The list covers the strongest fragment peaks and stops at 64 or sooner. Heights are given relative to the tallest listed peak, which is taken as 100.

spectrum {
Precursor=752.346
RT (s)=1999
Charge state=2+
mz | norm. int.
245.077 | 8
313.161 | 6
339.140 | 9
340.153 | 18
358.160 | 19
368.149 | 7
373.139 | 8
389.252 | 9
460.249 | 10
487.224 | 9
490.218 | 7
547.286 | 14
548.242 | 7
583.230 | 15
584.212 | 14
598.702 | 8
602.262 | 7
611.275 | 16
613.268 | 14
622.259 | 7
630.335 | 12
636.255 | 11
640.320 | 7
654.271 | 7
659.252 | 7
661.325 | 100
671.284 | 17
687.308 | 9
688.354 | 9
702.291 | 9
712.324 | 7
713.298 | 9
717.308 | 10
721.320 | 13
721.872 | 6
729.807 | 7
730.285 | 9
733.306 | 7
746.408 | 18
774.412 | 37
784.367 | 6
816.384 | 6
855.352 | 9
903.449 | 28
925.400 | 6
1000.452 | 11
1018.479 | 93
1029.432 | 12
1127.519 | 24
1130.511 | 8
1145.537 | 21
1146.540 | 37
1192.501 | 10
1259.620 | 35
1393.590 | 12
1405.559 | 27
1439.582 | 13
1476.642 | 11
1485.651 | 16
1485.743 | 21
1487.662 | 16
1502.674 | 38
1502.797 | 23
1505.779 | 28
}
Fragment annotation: 460.249 y4, 547.286 y5, 661.325 y6, 774.412 y7, 903.449 y8, 1018.479 y9, 1146.540 y10, 1259.620 y11, 245.077 b2, 358.160 b3, 730.285 b6, 1000.452 y9-H2O, 340.153 b3-H2O, 583.230 b5-H2O, 584.212 b5-NH3, 702.291 a6
Rank 1: DELQDEINSQNAK [very strong, 99%]
Mods: none; Elemental formula: C60H98N18O27; Calculated mass: 1502.6849 Da; Explained intensity: 44%; Neutral mass: 1502.677 Da; Stretches of unproven order: D1-E2, Q10-K13

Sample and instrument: Protease: trypsin. The mass spectrometer was timsTOF Pro.